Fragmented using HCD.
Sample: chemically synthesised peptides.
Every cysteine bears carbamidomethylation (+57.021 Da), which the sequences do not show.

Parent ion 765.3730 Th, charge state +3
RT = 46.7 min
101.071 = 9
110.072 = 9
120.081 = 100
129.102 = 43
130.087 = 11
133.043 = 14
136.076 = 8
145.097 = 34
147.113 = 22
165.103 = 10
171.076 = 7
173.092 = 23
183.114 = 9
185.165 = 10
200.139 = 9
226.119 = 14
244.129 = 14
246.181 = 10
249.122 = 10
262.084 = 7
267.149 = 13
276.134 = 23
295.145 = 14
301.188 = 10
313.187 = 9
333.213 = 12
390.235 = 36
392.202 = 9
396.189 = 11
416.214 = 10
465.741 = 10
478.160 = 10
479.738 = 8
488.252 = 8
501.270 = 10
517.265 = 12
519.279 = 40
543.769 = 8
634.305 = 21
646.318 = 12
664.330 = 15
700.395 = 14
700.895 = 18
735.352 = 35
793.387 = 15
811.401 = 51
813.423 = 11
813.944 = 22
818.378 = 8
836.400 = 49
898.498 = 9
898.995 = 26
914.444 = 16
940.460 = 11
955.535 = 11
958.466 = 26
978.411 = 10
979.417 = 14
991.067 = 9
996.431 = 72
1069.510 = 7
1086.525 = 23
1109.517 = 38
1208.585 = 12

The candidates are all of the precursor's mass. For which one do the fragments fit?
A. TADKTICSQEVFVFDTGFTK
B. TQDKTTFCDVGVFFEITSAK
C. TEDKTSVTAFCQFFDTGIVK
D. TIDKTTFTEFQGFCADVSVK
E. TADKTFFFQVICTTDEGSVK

Best fit: E
b and y ions that find a matching peak: 5 for A, 1 for B, 2 for C, 3 for D and 20 for E.

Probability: 99%
Fragment annotation: [(147.113, "y1"), (246.181, "y2"), (333.213, "y3"), (390.235, "y4"), (519.279, "y5"), (634.305, "y6"), (735.352, "y7"), (836.400, "y8"), (996.431, "y9"), (1109.517, "y10"), (1208.585, "y11"), (173.092, "b2"), (416.214, "b4"), (517.265, "b5"), (664.330, "b6"), (811.401, "b7"), (958.466, "b8"), (479.738, "b8++"), (1086.525, "b9"), (543.769, "b9++"), (129.102, "y1-H2O"), (130.087, "y1-NH3"), (501.270, "y5-H2O"), (978.411, "y9-H2O"), (646.318, "b6-H2O"), (793.387, "b7-H2O"), (940.460, "b8-H2O"), (145.097, "a2"), (244.129, "internal-DK"), (249.122, "internal-TF"), (262.084, "internal-CT"), (267.149, "internal-FF-CO"), (276.134, "internal-FQ"), (295.145, "internal-FF"), (396.189, "internal-TFF"), (478.160, "internal-CTTD"), (101.071, "imm. Q"), (120.081, "imm. F"), (133.043, "imm. C(cam)")]